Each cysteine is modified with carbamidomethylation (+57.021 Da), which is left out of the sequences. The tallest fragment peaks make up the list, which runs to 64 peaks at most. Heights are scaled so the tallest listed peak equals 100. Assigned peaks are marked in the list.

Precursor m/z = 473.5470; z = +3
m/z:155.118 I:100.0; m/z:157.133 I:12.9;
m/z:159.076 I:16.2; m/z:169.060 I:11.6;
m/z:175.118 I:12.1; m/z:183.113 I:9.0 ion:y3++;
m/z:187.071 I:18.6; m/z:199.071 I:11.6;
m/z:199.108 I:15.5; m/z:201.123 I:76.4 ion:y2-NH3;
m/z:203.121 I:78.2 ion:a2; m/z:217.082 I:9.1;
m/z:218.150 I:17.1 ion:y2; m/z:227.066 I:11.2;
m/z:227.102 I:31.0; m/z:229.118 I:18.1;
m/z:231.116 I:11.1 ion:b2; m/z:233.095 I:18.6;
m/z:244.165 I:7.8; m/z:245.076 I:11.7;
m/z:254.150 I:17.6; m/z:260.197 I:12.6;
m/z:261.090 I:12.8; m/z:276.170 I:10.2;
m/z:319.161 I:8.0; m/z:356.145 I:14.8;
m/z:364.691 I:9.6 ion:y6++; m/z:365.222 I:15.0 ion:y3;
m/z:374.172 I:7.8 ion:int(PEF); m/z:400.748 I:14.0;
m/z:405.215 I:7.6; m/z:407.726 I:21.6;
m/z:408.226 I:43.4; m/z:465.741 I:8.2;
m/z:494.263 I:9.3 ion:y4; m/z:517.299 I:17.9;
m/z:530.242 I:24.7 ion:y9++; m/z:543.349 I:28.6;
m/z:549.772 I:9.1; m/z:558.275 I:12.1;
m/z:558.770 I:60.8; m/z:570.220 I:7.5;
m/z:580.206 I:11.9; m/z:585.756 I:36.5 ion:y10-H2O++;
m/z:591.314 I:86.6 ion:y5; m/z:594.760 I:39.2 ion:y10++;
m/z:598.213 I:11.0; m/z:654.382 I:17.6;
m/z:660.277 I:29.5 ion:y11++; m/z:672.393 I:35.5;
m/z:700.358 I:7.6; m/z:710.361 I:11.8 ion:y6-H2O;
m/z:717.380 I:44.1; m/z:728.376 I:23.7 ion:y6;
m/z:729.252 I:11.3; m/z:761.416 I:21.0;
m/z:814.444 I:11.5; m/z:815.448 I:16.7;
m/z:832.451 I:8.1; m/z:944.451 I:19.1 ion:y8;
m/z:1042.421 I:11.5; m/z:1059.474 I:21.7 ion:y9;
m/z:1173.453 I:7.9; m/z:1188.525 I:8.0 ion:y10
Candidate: VMEDSEHPEFAK (firm, 99%)
Elemental formula: C61H91N15O22S
Calculated mass: 1417.6184 Da
Cleavages seen: 9 of 11
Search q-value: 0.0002
From protein: 3-isopropylmalate dehydratase small subunit (leuD, O67399)
Order not shown by the fragments: S5-E6, A11-K12

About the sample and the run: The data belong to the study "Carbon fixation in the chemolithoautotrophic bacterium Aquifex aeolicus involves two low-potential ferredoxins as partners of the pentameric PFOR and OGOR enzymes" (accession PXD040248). Derived from Aquifex aeolicus. Protease: trypsin. Acquisition: HCD on Q Exactive.